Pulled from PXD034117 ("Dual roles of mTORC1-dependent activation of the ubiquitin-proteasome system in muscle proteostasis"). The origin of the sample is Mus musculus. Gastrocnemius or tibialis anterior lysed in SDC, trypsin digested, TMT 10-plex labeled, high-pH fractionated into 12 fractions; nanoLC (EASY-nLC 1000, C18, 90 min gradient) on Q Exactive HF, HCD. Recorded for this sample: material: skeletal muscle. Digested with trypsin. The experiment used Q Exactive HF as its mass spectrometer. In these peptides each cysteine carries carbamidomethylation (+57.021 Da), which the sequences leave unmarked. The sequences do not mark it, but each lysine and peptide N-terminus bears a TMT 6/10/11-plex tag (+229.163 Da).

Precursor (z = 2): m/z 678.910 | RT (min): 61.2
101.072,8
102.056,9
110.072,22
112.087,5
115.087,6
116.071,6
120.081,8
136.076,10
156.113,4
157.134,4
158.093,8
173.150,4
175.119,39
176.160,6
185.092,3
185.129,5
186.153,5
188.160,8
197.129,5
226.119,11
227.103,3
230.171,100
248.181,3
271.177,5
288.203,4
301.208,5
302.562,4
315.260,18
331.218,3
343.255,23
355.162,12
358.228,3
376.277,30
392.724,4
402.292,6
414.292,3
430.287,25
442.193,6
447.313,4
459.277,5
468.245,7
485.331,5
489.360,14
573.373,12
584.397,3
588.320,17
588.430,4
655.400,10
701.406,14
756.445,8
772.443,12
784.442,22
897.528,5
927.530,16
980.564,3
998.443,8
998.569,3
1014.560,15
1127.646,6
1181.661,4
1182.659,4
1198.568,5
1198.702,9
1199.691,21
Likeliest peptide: LSPQELTALR (0.99)
Modified residues: only the fixed ones; Formula: C57[13C]4H106N15[15N]O18; Theoretical neutral mass: 1355.7976 Da; Backbone bonds with an ion: 8 of 9; Stretches of unproven order: P3-Q4
Fragment matches: y1 +R = 175.119 | y2 +L = 288.203 | y5 +LTA = 573.373 | y8 +PQE = 927.530 | y9 +S = 1014.560 | b1 +L = 343.255 | b2 +S = 430.287 | b4 +PQ = 655.400 | b5 +E = 784.442 | b6 +L = 897.528 | b7 +T = 998.569 | y1-NH3 = 158.093 | y2-NH3 = 271.177 | b7-H2O = 980.564 | a1 = 315.260 | a2 = 402.292 | a5 = 756.445 | int PQE = 355.162 | int SPQE = 442.193 | int PQEL = 468.245 | imm Q = 101.072 | imm E = 102.056 | imm R-NH3 = 112.087 | whole tag = 230.171